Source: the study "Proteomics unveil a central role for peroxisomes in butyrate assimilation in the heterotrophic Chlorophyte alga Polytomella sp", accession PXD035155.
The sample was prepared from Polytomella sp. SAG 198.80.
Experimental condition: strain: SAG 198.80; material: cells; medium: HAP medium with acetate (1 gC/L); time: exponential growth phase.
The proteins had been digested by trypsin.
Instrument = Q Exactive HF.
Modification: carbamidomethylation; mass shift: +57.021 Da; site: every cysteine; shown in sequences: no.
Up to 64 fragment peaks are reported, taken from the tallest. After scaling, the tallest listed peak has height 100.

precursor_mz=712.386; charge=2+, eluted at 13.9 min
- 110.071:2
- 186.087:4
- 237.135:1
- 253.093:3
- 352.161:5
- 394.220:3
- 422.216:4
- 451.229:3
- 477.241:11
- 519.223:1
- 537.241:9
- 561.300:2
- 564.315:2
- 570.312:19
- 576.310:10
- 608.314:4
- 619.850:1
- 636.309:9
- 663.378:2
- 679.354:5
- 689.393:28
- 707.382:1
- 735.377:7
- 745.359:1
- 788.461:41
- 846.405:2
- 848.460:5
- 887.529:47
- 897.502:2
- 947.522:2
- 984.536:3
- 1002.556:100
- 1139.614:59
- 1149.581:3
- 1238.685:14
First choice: GQVHDVVLVGGSTR
Estimated confidence: 99%
Molecular formula: C60H102N20O20 | Theoretical neutral mass: 1422.7579 Da | Matched intensity: 95% | Bond coverage: 8 of 13
Peak annotations: y10 = 1002.556, y11 = 1139.614, y9 = 887.529, y8 = 788.461, y7 = 689.393, y11++ = 570.312, y12 = 1238.685, y5 = 477.241, y6 = 576.310, b5 = 537.241, b6 = 636.309, b7 = 735.377, internal VHD = 352.161, b8 = 848.460, b2 = 186.087, a6 = 608.314, b4 = 422.216, internal HD = 253.093, internal VHDV = 451.229, a4 = 394.220, imm H = 110.071, b9 = 947.522, y12++ = 619.850, a7 = 707.382, internal VH = 237.135